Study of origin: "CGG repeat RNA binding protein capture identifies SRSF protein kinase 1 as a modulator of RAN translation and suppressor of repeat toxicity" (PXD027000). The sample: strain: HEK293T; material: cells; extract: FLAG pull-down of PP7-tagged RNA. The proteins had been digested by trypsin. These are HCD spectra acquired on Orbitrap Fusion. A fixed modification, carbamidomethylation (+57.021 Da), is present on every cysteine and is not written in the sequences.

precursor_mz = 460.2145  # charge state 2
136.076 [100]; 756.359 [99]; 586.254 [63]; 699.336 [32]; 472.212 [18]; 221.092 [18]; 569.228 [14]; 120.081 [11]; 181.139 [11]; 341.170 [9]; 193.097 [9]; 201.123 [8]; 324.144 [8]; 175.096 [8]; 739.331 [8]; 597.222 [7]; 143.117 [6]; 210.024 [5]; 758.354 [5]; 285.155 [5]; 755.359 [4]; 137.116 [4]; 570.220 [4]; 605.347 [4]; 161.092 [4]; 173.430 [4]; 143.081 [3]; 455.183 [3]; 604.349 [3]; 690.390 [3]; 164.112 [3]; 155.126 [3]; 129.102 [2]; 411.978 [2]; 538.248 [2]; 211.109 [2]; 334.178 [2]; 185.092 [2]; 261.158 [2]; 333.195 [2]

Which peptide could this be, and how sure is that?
{"YGLNMCR[Label:13C(6)]": "secure, 99%"}

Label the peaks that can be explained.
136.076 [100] Imm-Y; 756.359 [99] y6; 586.254 [63] y4; 699.336 [32] y5; 472.212 [18] y3; 221.092 [18] b2; 569.228 [14] y4-NH3; 120.081 [11] ?; 181.139 [11] y1; 341.170 [9] y2; 193.097 [9] a2; 201.123 [8] ?; 324.144 [8] y2-NH3; 175.096 [8] ?; 739.331 [8] y6-NH3; 597.222 [7] ?; 143.117 [6] ?; 210.024 [5] ?; 758.354 [5] ?; 285.155 [5] int GLN; 755.359 [4] ?; 137.116 [4] ?; 570.220 [4] ?; 605.347 [4] ?; 161.092 [4] ?; 173.430 [4] ?; 143.081 [3] ?; 455.183 [3] y3-NH3; 604.349 [3] ?; 690.390 [3] ?; 164.112 [3] y1-NH3; 155.126 [3] ?; 129.102 [2] ?; 411.978 [2] ?; 538.248 [2] ?; 211.109 [2] ?; 334.178 [2] b3; 185.092 [2] ?; 261.158 [2] ?; 333.195 [2] ?

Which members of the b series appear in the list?
b2 and b3.

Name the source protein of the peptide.
Small ribosomal subunit protein uS14 (RPS29, P62273), residues 34 to 40.

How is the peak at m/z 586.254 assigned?
m/z: 586.254 | Ion: y4 | Description: the last 4 residues (NMCR), charge 1+